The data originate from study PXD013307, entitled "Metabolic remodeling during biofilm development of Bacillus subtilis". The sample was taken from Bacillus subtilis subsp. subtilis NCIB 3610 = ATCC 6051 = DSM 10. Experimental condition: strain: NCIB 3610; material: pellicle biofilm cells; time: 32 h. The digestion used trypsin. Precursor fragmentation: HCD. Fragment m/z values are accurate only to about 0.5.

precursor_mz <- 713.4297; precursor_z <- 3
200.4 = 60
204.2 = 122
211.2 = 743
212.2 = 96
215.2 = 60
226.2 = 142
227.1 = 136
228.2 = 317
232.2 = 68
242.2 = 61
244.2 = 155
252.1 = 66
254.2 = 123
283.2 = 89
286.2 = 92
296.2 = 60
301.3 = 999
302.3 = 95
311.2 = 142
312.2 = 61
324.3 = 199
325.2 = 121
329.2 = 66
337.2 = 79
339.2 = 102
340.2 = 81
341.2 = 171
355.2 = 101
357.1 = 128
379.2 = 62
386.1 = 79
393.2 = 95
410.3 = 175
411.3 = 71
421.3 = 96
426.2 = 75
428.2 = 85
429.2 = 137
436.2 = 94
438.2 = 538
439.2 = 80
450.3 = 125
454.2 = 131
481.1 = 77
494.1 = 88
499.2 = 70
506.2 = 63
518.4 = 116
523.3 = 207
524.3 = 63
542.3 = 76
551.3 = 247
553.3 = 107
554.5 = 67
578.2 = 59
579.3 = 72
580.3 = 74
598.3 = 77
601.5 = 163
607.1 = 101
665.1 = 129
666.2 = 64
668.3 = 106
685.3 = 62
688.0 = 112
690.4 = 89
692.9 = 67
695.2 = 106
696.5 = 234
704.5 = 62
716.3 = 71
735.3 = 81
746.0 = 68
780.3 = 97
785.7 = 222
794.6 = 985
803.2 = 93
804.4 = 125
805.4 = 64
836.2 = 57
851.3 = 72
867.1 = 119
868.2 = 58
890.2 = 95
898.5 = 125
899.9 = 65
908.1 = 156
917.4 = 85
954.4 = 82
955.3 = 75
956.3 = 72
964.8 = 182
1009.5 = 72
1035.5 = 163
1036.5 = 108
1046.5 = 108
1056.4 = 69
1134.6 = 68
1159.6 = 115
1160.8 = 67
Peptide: PLINIPVGTVVHNIELKPGK (0.99)
Modifications: none; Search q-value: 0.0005; From protein: Large ribosomal subunit protein uL2 (rplB, P42919); Measured neutral mass: 2137.267 Da; Cleavage: one end was not made by the enzyme
Explained peaks:
y2 204.2
y3 301.3
y4 429.2
y4^2 215.2
y5 542.3
y8 898.5
y9 1035.5
y9^2 518.4
y10 1134.6
y13^2 696.5
y14^2 746.0
y15^2 794.6
y16^2 851.3
y17^2 908.1
y18^2 964.8
b2 211.2
b3 324.3
b4 438.2
b5 551.3
b8 804.4
y3-18 283.2
b4-17 421.3
a3 296.2
b4 M+1 439.2
b8 M+1 805.4
y9 M+1 1036.5